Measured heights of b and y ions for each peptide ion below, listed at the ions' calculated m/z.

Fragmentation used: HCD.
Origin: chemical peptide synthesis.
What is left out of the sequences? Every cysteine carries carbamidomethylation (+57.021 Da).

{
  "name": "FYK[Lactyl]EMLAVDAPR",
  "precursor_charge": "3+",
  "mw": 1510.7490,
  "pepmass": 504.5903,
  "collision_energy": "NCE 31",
  "peakList": [[136.589, 1, "y2²⁺"], [175.119, 41, "y1"], [229.622, 1, "y4²⁺"], [272.172, 17, "y2"], [279.156, 11, "y5²⁺"], [311.139, 1, "b2"], [320.652, 1, "b4²⁺"], [343.209, 51, "y3"], [371.216, 5, "y7²⁺"], [386.173, 2, "b5²⁺"], [436.737, 1, "y8²⁺"], [442.715, 1, "b6²⁺"], [458.236, 100, "y4"], [478.233, 1, "b7²⁺"], [511.255, 17, "b3"], [527.768, 1, "b8²⁺"], [557.304, 50, "y5"], [628.341, 41, "y6"], [640.298, 32, "b4"], [741.425, 4, "y7"], [771.338, 16, "b5"], [872.466, 1, "y8"], [884.422, 6, "b6"], [955.459, 7, "b7"]]
}

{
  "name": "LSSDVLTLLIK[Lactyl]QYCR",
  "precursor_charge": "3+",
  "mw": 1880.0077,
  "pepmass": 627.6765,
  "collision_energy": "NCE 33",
  "peakList": [[175.119, 100, "y1"], [201.123, 46, "b2"], [403.182, 26, "b4"], [413.697, 23, "y5²⁺"], [502.251, 26, "b5"], [615.335, 14, "b6"], [716.383, 31, "b7"], [829.467, 31, "b8"]]
}

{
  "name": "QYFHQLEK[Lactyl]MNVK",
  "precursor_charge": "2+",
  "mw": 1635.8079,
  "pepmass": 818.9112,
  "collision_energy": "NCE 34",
  "peakList": [[147.113, 100, "y1"], [246.181, 53, "y2"], [292.129, 48, "b2"], [360.224, 49, "y3"], [439.198, 36, "b3"], [491.265, 45, "y4"], [573.783, 14, "b8²⁺"], [576.257, 43, "b4"], [599.816, 31, "y9²⁺"], [691.381, 46, "y5"], [704.315, 13, "b5"], [817.399, 10, "b6"], [820.423, 56, "y6"], [933.507, 68, "y7"], [946.442, 55, "b7"], [1061.566, 53, "y8"], [1146.558, 14, "b8"], [1198.625, 63, "y9"], [1277.598, 13, "b9"], [1345.693, 27, "y10"]]
}

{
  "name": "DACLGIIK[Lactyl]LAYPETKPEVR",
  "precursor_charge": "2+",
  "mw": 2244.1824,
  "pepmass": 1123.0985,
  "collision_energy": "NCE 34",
  "peakList": [[175.119, 100, "y1"], [274.187, 39, "y2"], [500.283, 27, "y4"], [528.792, 27, "b9²⁺"], [955.521, 75, "y8"], [1118.584, 28, "y9"], [1189.621, 58, "y10"], [1302.705, 56, "y11"], [1502.821, 32, "y12"]]
}

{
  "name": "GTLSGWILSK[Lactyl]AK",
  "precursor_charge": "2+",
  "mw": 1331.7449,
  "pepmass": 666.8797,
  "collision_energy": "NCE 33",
  "peakList": [[147.113, 10, "y1"], [159.076, 20, "b2"], [218.150, 20, "y2"], [272.160, 8, "b3"], [359.193, 22, "b4"], [418.266, 32, "y3"], [459.276, 2, "y7²⁺"], [505.298, 78, "y4"], [558.308, 2, "b10²⁺"], [602.293, 5, "b6"], [618.382, 100, "y5"], [715.377, 4, "b7"], [731.466, 90, "y6"], [828.461, 3, "b8"], [915.493, 3, "b9"], [917.545, 38, "y7"], [974.567, 74, "y8"], [1061.599, 94, "y9"], [1174.683, 12, "y10"]]
}

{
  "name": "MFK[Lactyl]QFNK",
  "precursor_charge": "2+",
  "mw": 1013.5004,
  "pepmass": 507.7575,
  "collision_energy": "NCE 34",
  "peakList": [[147.113, 28, "y1"], [261.156, 33, "y2"], [279.116, 11, "b2"], [368.703, 5, "y5²⁺"], [408.224, 47, "y3"], [442.237, 12, "y6²⁺"], [479.232, 30, "b3"], [536.283, 34, "y4"], [607.291, 5, "b4"], [736.399, 100, "y5"], [883.467, 75, "y6"]]
}

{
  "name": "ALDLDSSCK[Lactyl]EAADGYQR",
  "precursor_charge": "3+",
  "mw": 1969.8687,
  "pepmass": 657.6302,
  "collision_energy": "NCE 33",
  "peakList": [[175.119, 30, "y1"], [185.128, 32, "b2"], [300.155, 52, "b3"], [303.178, 11, "y2"], [413.239, 6, "b4"], [466.241, 8, "y3"], [523.262, 100, "y4"], [528.266, 14, "b5"], [555.265, 3, "y9²⁺"], [615.298, 9, "b6"], [638.289, 77, "y5"], [702.330, 7, "b7"], [709.326, 88, "y6"], [780.363, 84, "y7"], [909.406, 61, "y8"], [1109.522, 14, "y9"]]
}

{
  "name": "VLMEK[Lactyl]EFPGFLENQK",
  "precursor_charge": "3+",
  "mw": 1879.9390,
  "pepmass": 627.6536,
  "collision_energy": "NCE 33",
  "peakList": [[147.113, 18, "y1"], [195.111, 2, "y3²⁺"], [213.160, 38, "b2"], [275.171, 11, "y2"], [316.174, 4, "y5²⁺"], [337.183, 9, "b5²⁺"], [344.200, 6, "b3"], [389.214, 43, "y3"], [466.745, 62, "y8²⁺"], [473.243, 10, "b4"], [518.257, 45, "y4"], [540.280, 6, "y9²⁺"], [631.341, 49, "y5"], [673.359, 18, "b5"], [778.409, 37, "y6"], [802.401, 28, "b6"], [835.431, 71, "y7"], [932.484, 100, "y8"], [949.470, 8, "b7"], [1079.552, 9, "y9"], [1103.544, 4, "b9"], [1208.595, 4, "y10"]]
}

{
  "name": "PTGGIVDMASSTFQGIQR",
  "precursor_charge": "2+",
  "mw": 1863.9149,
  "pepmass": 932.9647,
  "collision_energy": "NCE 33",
  "peakList": [[175.119, 20, "y1"], [199.108, 24, "b2"], [256.129, 10, "b3"], [303.178, 9, "y2"], [313.151, 71, "b4"], [426.235, 53, "b5"], [473.283, 16, "y4"], [525.303, 20, "b6"], [601.342, 8, "y5"], [640.330, 17, "b7"], [748.410, 13, "y6"], [771.371, 4, "b8"], [849.458, 11, "y7"], [936.490, 30, "y8"], [1023.522, 66, "y9"], [1094.559, 76, "y10"], [1225.599, 71, "y11"], [1340.626, 100, "y12"], [1439.695, 84, "y13"], [1552.779, 7, "y14"], [1609.800, 9, "y15"], [1666.822, 15, "y16"], [1767.869, 7, "y17"]]
}

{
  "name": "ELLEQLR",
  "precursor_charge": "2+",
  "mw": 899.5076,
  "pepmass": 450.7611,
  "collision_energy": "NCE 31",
  "peakList": [[175.119, 16, "y1"], [243.134, 26, "b2"], [273.156, 1, "y4²⁺"], [288.203, 14, "y2"], [329.698, 7, "y5²⁺"], [356.218, 1, "b3"], [386.240, 1, "y6²⁺"], [416.262, 38, "y3"], [485.261, 1, "b4"], [545.304, 100, "y4"], [658.388, 67, "y5"], [726.403, 1, "b6"], [771.472, 3, "y6"]]
}